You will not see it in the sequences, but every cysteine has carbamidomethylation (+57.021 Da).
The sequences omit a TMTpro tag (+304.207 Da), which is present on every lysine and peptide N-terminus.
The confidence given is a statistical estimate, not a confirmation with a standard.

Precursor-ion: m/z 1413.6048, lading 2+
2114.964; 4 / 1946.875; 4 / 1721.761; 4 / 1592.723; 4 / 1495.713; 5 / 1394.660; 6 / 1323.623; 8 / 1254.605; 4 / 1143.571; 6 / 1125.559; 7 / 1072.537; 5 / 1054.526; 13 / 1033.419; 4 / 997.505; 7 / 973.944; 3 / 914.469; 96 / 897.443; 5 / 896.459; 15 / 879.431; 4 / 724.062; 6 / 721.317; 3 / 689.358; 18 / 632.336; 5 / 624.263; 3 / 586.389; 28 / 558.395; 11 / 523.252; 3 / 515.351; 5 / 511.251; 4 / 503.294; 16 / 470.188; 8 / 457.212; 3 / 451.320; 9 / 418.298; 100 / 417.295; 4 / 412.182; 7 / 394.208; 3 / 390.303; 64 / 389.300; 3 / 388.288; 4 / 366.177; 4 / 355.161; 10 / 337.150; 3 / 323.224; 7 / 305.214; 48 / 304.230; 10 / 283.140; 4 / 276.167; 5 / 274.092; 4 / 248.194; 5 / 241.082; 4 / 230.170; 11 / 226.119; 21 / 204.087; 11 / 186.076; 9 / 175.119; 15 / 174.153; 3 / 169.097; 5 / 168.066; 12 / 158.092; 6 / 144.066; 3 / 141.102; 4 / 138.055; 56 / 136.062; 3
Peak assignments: none made
Matches: no confident match

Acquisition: Sample: Mus musculus. Experimental condition: run type: fraction series; material: leukemia cells from xenograft; health: CRLF2-rearranged Ph-like B-cell acute lymphoblastic leukemia; treatment: ruxolitinib in vivo; extract: TiO2 phosphopeptide enrichment; mixed channels: ruxolitinib 0, 3, 7, 28, 56 days in two xenograft models; fraction: 19. The protease here was trypsin. Fragmentation was carried out by HCD, with Q Exactive HF as the instrument.